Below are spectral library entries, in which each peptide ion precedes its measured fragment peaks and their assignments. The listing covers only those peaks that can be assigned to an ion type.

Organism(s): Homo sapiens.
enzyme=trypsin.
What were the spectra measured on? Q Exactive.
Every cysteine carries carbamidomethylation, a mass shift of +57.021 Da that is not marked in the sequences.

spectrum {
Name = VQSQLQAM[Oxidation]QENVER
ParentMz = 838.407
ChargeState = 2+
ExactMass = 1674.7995
(1120.50 1000) y9
(992.44 897) y8
(1448.68 777) y12
(1233.59 550) y10
(1384.68 480) y12-CH4SO
(928.45 468) y8-CH4SO
(921.41 438) y7
(228.13 413) b2
(1056.50 398) y9-CH4SO
(774.37 360) y6
(1169.59 307) y10-CH4SO
(216.10 264) int QS
(857.41 181) y7-CH4SO
(517.27 170) y4
(304.16 162) y2
(646.31 156) y5
(1103.48 149) y9-NH3
(175.12 137) y1
(211.11 131) b2-NH3
(556.31 119) b5
(329.18 115) int SQL
(457.24 112) int QSQL
(1361.64 108) y11
(425.21 96) b4-H2O
(443.22 88) b4
(315.16 79) b3
(403.23 73) y3
(344.16 58) int QSQ
(1297.64 48) y11-CH4SO
(779.87 32) y13-H2O^2
}
Confidence: very strong

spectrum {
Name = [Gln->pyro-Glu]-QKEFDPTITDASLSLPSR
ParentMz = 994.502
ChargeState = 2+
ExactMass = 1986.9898
(1357.73 1000) y13
(1987.99 913) parent
(631.27 395) b5
(1046.54 375) y10
(1472.75 138) y14
(359.20 124) y3
(945.50 86) y9
(942.45 84) b8
(516.24 63) b4
(351.16 61) b3-H2O
(240.13 54) b2
(559.32 52) y5
(175.12 43) y1
(369.18 39) b3
(613.26 37) b5-H2O
(985.50 32) parent-H2O^2
(488.25 32) a4
(472.29 29) y4
}
Confidence: very strong

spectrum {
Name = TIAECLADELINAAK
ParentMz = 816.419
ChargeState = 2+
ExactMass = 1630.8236
(187.14 1000) a2
(1417.69 928) y13
(944.51 812) y9
(1217.62 619) y11
(873.47 607) y8
(215.14 553) b2
(1057.60 414) y10
(403.23 259) y4
(286.18 234) b3
(1346.67 203) y12
(516.32 155) y5
(758.44 123) y7
(361.12 96) int AEC
(415.22 73) b4
(201.09 65) int AE
(201.12 65) y2-NH3
(147.11 60) y1
(218.15 59) y2
(629.40 53) y6
(460.19 46) int CLAD
}
Confidence: very strong

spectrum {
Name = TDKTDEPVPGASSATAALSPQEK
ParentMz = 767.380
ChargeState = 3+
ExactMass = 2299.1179
(886.41 1000) b8
(501.27 825) y4
(772.42 738) y7
(588.30 700) y5
(944.50 579) y9
(1414.71 474) y15
(701.38 370) y6
(843.46 369) y8
(226.12 239) int PQ
(698.86 181) y15-H2O^2
(1015.54 127) y10
(313.15 91) int SPQ
(394.18 90) b7^2
(295.14 86) int SPQ-H2O
(868.40 86) b8-H2O
(690.29 83) b6
(155.08 71) int PG
(858.41 66) a8
}
Confidence: very strong